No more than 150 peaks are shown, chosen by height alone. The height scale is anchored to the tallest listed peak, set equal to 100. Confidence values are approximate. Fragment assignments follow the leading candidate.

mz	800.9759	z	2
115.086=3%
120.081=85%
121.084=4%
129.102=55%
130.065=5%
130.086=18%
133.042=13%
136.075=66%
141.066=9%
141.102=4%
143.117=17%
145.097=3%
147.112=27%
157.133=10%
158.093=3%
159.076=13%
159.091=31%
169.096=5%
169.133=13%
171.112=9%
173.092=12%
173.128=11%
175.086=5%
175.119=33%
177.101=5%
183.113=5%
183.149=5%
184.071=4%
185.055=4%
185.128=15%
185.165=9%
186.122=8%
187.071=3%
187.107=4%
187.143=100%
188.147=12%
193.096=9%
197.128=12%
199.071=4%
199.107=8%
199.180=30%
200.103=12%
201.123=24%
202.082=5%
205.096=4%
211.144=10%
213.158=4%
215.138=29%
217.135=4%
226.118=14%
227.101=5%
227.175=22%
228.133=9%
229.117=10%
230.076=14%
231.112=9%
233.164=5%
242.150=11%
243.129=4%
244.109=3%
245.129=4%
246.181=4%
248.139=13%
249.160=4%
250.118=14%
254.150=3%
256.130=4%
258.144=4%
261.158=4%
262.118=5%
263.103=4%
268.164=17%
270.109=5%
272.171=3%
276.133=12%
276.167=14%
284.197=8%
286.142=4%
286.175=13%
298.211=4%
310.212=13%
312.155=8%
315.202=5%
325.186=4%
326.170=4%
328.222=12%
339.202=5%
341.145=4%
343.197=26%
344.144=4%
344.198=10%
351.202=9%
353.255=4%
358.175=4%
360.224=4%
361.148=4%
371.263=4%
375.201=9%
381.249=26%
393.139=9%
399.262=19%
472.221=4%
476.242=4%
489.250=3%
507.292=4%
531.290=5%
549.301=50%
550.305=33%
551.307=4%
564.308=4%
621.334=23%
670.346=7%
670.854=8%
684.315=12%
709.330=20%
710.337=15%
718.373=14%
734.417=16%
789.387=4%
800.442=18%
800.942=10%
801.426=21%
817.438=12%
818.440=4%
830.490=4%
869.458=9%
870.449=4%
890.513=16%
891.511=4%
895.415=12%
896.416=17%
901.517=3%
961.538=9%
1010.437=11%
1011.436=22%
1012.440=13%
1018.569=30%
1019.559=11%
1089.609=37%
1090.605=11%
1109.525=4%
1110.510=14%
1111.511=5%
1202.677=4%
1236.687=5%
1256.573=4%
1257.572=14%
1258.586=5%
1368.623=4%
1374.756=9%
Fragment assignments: 120.081 imm F, 121.084 imm F 13C, 129.102 y1-H2O+, 130.086 y1-NH3+, 147.112 y1+, 199.180 a2+, 200.103 internal-AGA, 227.175 b2+, 228.133 internal-AGV, 242.150 internal-IAG, 246.181 y2+, 262.118 internal-GGF, 268.164 internal-ITA-H2O, 286.175 internal-ITA, 310.212 b3-H2O+, 328.222 b3+, 343.197 y3-NH3+, 344.198 y3-NH3+ 13C, 360.224 y3+, 371.263 a4+, 375.201 internal-LGGF, 381.249 b4-H2O+, 399.262 b4+, 507.292 y4+, 564.308 y5+, 621.334 y6+, 734.417 y7+, 890.513 y9+, 891.511 y9+ 13C, 961.538 y10+, 1018.569 y11+, 1089.609 y12+, 1090.605 y12+ 13C, 1202.677 y13+, 1374.756 y15+
Rank 1: IITAIAGAGVLGGFNVK, very high, 99%
Calculated mass: 1599.9348 Da
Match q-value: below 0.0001
Source protein: SET domain-containing protein (PHATRDRAFT_42590, B7FNU8)
Measured neutral mass: 1599.937 Da
Looks chimeric with: TIQFVDWC(+57.02)PTGFK (2+, m/z 799.89): 215.138 b2+, 351.202 y3+, 549.301 y5+, 709.330 y6+, 895.415 y7+, 1010.437 y8+, 1256.573 y10+

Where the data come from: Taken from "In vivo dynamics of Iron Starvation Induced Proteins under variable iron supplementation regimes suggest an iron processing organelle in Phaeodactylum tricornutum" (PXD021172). Source species: Phaeodactylum tricornutum. Cells grown in Mf medium, then 3 days iron-deficient ± 1 µM Ga(III)-DFCH; sonication with digitonin, acetone precipitation, trypsin digestion, ZipTip desalting; nanoLC C18 50 cm, 2 h gradient, Q Exactive Plus, HCD Top20 DDA. Protein digestion was performed with trypsin. Recorded on Q Exactive Plus.